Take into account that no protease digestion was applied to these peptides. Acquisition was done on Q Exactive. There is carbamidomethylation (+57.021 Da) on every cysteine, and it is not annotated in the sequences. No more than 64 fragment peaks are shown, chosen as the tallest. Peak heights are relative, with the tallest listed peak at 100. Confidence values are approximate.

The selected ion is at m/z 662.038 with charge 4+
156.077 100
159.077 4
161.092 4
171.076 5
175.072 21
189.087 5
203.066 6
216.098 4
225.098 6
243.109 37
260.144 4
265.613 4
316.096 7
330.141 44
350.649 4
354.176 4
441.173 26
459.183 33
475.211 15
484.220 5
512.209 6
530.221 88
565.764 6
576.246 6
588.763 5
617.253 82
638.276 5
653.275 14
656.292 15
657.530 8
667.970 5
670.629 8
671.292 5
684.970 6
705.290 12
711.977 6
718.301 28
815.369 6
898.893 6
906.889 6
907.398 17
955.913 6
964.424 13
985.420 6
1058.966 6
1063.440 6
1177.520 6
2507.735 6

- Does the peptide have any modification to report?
  Negative.

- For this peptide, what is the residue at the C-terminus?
  Histidine (H).

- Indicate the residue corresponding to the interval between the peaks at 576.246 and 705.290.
  The match is glutamate (E): gap 129.044, residue mass 129.043.

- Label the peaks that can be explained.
  156.08 y1
243.11 y2
330.14 y3
459.18 y4
530.22 y5
265.61 y5^2+
617.25 y6
718.30 y7
906.89 y17^2+
203.07 b2
576.25 b5
705.29 b6
1063.44 b9
588.76 b10^2+
907.40 b16^2+
964.42 b17^2+
225.10 y2-H2O
441.17 y4-H2O
512.21 y5-H2O
350.65 y7-H2O^2+
316.10 b3-H2O
815.37 b7-H2O
898.89 b16-NH3^2+
955.91 b17-NH3^2+
175.07 a2
657.53 precursor-H2O^4+
159.08 internal-SA
161.09 internal-TS-CO
171.08 internal-TS-H2O
189.09 internal-TS
216.10 internal-NT
260.14 internal-MK

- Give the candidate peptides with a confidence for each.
  DSMKNEKDDLYKDSSGNTSAESSH (confidence 0.99)